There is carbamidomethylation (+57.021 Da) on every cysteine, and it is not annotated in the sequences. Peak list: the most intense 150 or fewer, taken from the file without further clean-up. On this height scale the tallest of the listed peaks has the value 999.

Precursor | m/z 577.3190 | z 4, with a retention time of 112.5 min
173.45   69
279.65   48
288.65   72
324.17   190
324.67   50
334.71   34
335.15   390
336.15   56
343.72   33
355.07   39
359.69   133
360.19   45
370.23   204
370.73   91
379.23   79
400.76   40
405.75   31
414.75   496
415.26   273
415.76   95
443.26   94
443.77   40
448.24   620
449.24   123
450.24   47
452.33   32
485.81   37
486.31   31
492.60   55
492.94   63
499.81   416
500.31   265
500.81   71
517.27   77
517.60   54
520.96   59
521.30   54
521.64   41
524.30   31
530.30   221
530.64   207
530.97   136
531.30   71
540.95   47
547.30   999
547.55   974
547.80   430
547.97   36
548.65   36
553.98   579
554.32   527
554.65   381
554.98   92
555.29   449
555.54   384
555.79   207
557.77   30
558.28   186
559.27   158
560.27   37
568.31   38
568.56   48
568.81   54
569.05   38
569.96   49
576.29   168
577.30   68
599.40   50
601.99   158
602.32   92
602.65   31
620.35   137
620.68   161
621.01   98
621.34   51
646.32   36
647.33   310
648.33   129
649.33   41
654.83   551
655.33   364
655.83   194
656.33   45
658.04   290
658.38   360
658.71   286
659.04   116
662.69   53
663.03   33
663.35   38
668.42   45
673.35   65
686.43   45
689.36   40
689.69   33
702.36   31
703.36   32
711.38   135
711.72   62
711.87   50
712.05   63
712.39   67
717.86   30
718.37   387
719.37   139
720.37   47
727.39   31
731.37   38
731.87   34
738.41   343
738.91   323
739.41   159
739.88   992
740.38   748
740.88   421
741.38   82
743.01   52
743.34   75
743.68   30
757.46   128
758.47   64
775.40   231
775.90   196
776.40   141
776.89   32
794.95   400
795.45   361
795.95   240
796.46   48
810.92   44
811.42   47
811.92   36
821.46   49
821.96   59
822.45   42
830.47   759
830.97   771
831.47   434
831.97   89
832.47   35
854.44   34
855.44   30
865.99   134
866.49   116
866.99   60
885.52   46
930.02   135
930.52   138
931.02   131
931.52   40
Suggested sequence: KIPIFSAAGLPHNEIAAQICR (confident)
PTMs: only the fixed ones | Theoretical neutral mass: 2305.2365 Da | Precursor error: +4.5 ppm | Cleavages seen: 13 of 20 | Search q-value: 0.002 | Neutral mass: 2305.247 Da | Residues whose order the peaks leave open: K1-I4, P11-E14, C20-R21
Assigned peaks: 739.88 y(13) 2+, 830.97 b(16) 2+ M+1, 830.47 b(16) 2+, 740.38 y(13) 2+ M+1, 448.24 y(3), 553.98 b(16) 3+, 654.83 y(11) 2+, 554.32 b(16) 3+ M+1, 414.75 b(8) 2+, 831.47 b(16) 2+ M+2, 740.88 y(13) 2+ M+2, 499.81 b(10) 2+, 794.95 b(15) 2+, 335.15 y(2), 718.37 y(6), 554.65 b(16) 3+ M+2, 655.33 y(11) 2+ M+1, 795.45 b(15) 2+ M+1, 658.38 b(19) 3+ M+1, 738.41 b(14) 2+, 738.91 b(14) 2+ M+1, 647.33 y(5), 658.04 b(19) 3+, 658.71 b(19) 3+ M+2, 415.26 b(8) 2+ M+1, 500.31 b(10) 2+ M+1, 795.95 b(15) 2+ M+2, 775.40 y(14) 2+, 530.30 b(15) 3+, 530.64 b(15) 3+ M+1, 370.23 b(7)-H2O 2+, 775.90 y(14) 2+ M+1, 655.83 y(11) 2+ M+2, 324.17 y(5) 2+, 558.28 y(4)-H2O, 620.68 b(18) 3+ M+1, 739.41 b(14) 2+ M+2, 559.27 y(4)-NH3, 776.40 y(14) 2+ M+2, 719.37 y(6) M+1, 930.52 b(18) 2+ M+1, 620.35 b(18) 3+, 530.97 b(15) 3+ M+2, 711.38 y(12) 2+, 930.02 b(18) 2+, 865.99 b(17) 2+, 359.69 y(6) 2+, 931.02 b(18) 2+ M+2, 648.33 y(5) M+1, 757.46 b(7), 449.24 y(3) M+1, 866.49 b(17) 2+ M+1, 659.04 b(19) 3+ M+3, 621.01 b(18) 3+ M+2, 415.76 b(8) 2+ M+2, 443.26 b(9) 2+, 554.98 b(16) 3+ M+3, 370.73 b(7)-H2O 2+ M+1, 831.97 b(16) 2+ M+3, 741.38 y(13) 2+ M+3, 379.23 b(7) 2+, 517.27 y(14) 3+, 288.65 y(4) 2+, 500.81 b(10) 2+ M+2, 758.47 b(7) M+1, 492.94 b(14) 3+ M+1, 866.99 b(17) 2+ M+2, 821.96 b(16)-H2O 2+ M+1, 336.15 y(2) M+1, 492.60 b(14) 3+, 517.60 y(14) 3+ M+1, 621.34 b(18) 3+ M+3, 599.40 b(5), 324.67 y(5) 2+ M+1, 711.87 y(12) 2+ M+1, 821.46 b(16)-H2O 2+, 569.96 y(16) 3+, 796.46 b(15) 2+ M+3, 720.37 y(6) M+2, 811.42 y(15) 2+ M+1, 540.95 y(15) 3+, 885.52 b(9), 656.33 y(11) 2+ M+3, 668.42 b(6)-H2O, 686.43 b(6), 360.19 y(6) 2+ M+1, 810.92 y(15) 2+, 649.33 y(5) M+2, 443.77 b(9) 2+ M+1, 931.52 b(18) 2+ M+3, 731.37 y(13)-NH3 2+, 560.27 y(4)-NH3 M+1, 646.32 y(11)-NH3 2+, 811.92 y(15) 2+ M+2, 731.87 y(13)-NH3 2+ M+1, 334.71 b(6)-H2O 2+, 854.44 y(16) 2+, 343.72 b(6) 2+, 452.33 b(4), 702.36 y(12)-H2O 2+, 405.75 b(8)-H2O 2+

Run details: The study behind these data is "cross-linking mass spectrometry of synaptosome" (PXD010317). The analysed material came from Mus musculus. Sample details: run type: fraction series; strain: C57BL/6; material: cerebellum; extract: synaptosome fraction; treatment: DSSO cross-linking; fraction: SCX fraction 19. Enzymatic digestion was performed using trypsin. MS instrument: LTQ Orbitrap Elite | fragmentation: CID.